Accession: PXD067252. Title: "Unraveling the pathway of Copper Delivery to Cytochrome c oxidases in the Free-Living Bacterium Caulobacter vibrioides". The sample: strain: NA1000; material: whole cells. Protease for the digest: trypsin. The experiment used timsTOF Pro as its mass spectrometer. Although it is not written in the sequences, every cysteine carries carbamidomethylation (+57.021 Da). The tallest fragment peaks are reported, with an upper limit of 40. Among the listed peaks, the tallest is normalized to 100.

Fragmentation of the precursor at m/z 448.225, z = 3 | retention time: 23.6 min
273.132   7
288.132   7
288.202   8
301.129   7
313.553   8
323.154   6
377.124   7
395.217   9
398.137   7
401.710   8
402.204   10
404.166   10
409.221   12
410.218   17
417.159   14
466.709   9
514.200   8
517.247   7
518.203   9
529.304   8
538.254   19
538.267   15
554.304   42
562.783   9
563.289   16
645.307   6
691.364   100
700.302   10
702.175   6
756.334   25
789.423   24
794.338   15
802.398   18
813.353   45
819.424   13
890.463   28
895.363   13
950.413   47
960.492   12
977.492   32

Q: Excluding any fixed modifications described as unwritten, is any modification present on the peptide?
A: No modification to report.

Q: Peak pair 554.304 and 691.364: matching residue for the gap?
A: For a gap of 137.060, the match is histidine (H), with residue mass 137.059.

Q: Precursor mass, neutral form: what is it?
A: It is 1341.653 Da, since (m/z − 1.00728) × 3 gives that value.

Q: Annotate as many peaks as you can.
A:
288.202 y2
554.304 y4
691.364 y5
819.424 y6
410.218 y6^2
890.463 y7
977.492 y8
562.783 y9^2
802.398 y6-17
404.166 internal HEH

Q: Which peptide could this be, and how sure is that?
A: FAFSAQHEHIR
Reliability: firm
Alternative assignments: none found

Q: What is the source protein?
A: DNA replication inhibitor toxin SocB (socB, A0A0H3CC30), residues 150 to 160.